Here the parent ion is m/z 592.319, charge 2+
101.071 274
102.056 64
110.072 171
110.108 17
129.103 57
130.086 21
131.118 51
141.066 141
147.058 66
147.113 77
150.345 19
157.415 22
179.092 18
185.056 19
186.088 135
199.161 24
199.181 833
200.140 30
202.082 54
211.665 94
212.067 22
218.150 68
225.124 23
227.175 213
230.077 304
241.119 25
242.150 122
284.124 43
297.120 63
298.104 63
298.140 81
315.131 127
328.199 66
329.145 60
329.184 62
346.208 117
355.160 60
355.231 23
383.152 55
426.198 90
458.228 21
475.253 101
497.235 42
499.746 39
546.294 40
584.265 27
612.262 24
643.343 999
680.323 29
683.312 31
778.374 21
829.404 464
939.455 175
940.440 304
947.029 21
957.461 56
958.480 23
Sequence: LLQGEPAEQAK
Match confidence: 0.99
Modified residues: none
Molecular formula: C51H86N14O18
Calculated monoisotopic mass: 1182.6245 Da
Cleavages seen: 8 of 10
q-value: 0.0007
Protein match: Electron transfer flavoprotein subunit beta (etfB, P94550)
Protein positions: 234-244
Taxon: Bacillus subtilis
Measured neutral mass: 1182.623 Da
Residues the ladder does not order: G4-E5
Annotated peaks:
101.071,imm Q
102.056,imm E
129.103,y1-H2O
130.086,y1-NH3
147.113,y1
186.088,int(QG)
199.181,a2
200.140,y2-H2O
218.150,y2
227.175,b2
242.150,int(LQ)
284.124,int(GEP)
297.120,int(QGE-H2O)
298.140,int(EPA)
315.131,int(QGE)
328.199,y3-H2O
329.145,int(AEQ)
329.184,y3-NH3
346.208,y3
355.160,int(GEPA)
355.231,b3
426.198,int(PAEQ)
458.228,y4-NH3
475.253,y4
497.235,int(PAEQA)
546.294,y5
643.343,y6
829.404,y8
939.455,y9-H2O
940.440,y9-NH3
957.461,y9

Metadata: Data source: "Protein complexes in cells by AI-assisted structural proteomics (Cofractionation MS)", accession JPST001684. Sample species: Bacillus subtilis subsp. subtilis str. 168. enzyme=trypsin. Analysis was carried out on Q Exactive.